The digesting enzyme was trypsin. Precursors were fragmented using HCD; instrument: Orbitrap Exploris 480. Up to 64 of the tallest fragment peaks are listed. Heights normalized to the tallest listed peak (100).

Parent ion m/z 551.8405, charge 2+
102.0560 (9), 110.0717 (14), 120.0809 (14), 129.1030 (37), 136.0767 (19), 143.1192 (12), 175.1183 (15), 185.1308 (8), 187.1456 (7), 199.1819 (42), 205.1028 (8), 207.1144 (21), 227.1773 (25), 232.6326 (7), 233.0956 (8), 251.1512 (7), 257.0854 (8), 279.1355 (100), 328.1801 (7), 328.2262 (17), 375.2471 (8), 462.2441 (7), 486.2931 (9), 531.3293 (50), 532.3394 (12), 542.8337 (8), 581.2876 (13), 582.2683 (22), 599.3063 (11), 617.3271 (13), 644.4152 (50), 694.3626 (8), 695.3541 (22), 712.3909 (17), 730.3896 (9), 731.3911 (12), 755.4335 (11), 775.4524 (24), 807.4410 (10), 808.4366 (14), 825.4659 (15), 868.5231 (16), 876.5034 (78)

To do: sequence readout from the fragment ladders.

Converting the precursor at m/z 551.8405 (2+) to neutral mass gives 1101.666 Da.

With water plus a proton (19.018) as the starting point, the y ladder from the C-terminus reads:
y1 175.1183: +156.1005 = R
y 531.3293: +356.2110 = residues left unassigned
y 644.4152: +113.0859 = L/I
y 775.4524: +131.0372 = M
y 876.5034: +101.0510 = T
Delta mass, final y ion to intact peptide (MH+): 226.17 = tentatively L/I + L/I

b series from the N-terminal end, starting value H+ (1.007):
b2 227.1773: +226.1700 = tentatively L/I + L/I
b3 328.2262: +101.0489 = T

Partial sequence: [226.1700]TML[356.2110]R. L is written for L/I.

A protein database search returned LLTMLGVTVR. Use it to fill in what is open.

The gap of 226.1700 is LL, calculated 226.168.
The gap of 356.2110 is GVTV, calculated 356.206.
The peptide's calculated mass is 1101.658 Da.

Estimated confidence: near certain, 99%
Annotated peaks:
ion	m/z
y8	876.5034
y6	644.4152
y5	531.3293
a2	199.1819
b2	227.1773
y7	775.4524
b3	328.2262
y1	175.1183
y9-H2O^2+	486.2931
parent-H2O^2+	542.8337